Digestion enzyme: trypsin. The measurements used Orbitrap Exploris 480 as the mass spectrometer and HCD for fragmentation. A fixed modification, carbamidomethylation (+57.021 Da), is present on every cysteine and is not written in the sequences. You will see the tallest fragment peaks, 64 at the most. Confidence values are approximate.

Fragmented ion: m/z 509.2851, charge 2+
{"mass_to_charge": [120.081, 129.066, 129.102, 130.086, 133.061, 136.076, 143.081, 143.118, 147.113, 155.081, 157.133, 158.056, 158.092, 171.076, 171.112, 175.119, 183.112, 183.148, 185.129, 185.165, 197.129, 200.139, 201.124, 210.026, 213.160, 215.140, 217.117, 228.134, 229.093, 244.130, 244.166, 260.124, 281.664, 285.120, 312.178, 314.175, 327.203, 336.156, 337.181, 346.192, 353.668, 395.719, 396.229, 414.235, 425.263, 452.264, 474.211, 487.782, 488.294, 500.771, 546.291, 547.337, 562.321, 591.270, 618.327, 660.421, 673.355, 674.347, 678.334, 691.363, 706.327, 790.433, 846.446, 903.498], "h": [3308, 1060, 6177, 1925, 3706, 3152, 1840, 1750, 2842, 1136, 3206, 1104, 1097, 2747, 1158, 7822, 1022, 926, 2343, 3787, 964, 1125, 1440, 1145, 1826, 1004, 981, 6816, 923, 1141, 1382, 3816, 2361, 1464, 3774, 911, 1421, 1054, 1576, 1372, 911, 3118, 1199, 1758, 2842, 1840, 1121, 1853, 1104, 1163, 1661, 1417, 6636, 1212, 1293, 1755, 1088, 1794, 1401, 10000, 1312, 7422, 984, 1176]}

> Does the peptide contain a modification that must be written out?
Yes, it has carbamylation on the N-terminus.

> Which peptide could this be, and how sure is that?
(+43.01)-ALVEHIHR
Estimated confidence: 0.90
Next best: nothing close

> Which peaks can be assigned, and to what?
691.363 → y5
175.119 → y1
790.433 → y6
228.134 → b2
562.321 → y4
185.165 → int(LV-CO)
312.178 → y2
395.719 → y6++
425.263 → y3
281.664 → y4++
452.264 → y7++
213.160 → int(LV)
337.181 → y5-H2O++
327.203 → b3
500.771 → precursor-NH3++
200.139 → a2
158.092 → y1-NH3
673.355 → y5-H2O

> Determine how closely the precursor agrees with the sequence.
The theoretical value, m/z 509.2831, yields a relative error of +4.0 ppm.

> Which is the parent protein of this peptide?
Ribosomal protein L19 (RPL19B, A0ABP0BMC4, Sporothrix eucalyptigena), residues 182 to 189; it is shared, with other genes numbering 1.